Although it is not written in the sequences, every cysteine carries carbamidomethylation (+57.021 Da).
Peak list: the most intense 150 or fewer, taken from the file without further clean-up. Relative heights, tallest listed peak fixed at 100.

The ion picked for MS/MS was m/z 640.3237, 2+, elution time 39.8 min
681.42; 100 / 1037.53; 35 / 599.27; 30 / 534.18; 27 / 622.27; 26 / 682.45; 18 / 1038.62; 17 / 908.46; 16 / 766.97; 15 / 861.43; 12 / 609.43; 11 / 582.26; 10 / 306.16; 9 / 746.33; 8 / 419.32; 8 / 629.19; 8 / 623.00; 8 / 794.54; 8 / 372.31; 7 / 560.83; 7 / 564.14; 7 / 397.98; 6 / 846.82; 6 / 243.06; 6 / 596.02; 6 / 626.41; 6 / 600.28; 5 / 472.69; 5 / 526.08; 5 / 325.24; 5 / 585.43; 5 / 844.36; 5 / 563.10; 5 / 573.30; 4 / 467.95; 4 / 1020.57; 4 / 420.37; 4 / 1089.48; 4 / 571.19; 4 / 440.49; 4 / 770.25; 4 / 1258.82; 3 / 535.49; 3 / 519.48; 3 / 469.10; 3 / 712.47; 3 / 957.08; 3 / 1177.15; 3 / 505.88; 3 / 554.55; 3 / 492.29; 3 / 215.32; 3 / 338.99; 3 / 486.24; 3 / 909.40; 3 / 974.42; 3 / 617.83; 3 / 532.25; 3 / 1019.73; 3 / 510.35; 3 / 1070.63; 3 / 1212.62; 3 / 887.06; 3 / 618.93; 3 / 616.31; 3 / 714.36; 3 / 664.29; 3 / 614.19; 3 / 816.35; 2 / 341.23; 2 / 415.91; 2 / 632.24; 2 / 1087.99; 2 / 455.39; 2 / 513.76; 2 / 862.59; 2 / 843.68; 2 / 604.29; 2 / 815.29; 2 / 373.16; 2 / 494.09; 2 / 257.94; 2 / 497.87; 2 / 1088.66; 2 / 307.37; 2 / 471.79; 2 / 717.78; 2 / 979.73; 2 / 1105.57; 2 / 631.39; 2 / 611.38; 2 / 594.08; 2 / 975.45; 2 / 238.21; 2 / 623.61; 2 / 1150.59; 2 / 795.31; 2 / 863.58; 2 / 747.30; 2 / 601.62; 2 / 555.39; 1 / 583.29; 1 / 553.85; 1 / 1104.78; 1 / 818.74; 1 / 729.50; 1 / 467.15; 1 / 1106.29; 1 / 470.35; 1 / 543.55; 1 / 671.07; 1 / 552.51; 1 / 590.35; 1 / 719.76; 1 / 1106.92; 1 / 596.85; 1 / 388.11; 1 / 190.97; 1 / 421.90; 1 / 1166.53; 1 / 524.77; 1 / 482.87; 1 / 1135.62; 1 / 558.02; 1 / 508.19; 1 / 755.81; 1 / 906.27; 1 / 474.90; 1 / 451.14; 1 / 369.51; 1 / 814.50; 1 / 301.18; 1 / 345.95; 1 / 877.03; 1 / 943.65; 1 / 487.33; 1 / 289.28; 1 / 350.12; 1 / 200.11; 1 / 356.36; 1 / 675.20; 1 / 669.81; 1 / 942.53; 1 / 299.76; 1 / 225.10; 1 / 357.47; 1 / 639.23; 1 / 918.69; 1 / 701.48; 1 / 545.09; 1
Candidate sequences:
#1 LEENIFDLMR | 99%
Formula: C56H90N14O18S
Theoretical neutral mass: 1278.6278 Da
Precursor error: +3.9 ppm
Bonds covered: 7 of 9
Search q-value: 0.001
From protein: Serine/threonine-protein phosphatase 2A activator (Tb08.29O9.490, Q580F3)
Location: 105-114
Species: Trypanosoma brucei
Order not fixed by the main ion series: L1-E2, M9-R10
Annotation:
681.42	y5
1037.53	y8
599.27	b5
534.18	y4
682.45	y5 13C
1038.62	y8 13C
908.46	y7
861.43	b7
582.26	b5-NH3
306.16	y2
746.33	b6
419.32	y3
794.54	y6
372.31	b3
243.06	b2
600.28	b5 13C
844.36	b7-NH3
1020.57	y8-NH3
486.24	b4
909.40	y7 13C
974.42	b8
664.29	y5-NH3
862.59	b7 13C
373.16	b3 13C
975.45	b8 13C
747.30	b6 13C
583.29	b5-NH3 13C
487.33	b4 13C

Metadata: Sample origin: Trypanosoma brucei. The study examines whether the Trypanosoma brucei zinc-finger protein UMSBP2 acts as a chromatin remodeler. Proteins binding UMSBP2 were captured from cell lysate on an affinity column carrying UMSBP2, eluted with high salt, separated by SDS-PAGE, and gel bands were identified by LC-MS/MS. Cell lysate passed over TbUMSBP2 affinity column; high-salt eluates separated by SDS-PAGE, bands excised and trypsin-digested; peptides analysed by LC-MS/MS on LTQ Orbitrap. Experimental condition: material: cell lysate; treatment: affinity pull-down with TbUMSBP2 bait; extract: high-salt eluate, SDS-PAGE gel band, tryptic digest. Cleavage enzyme: trypsin. Fragmentation was carried out by CID, with LTQ Orbitrap as the instrument. The fragment scans are low resolution (about ±0.5 m/z).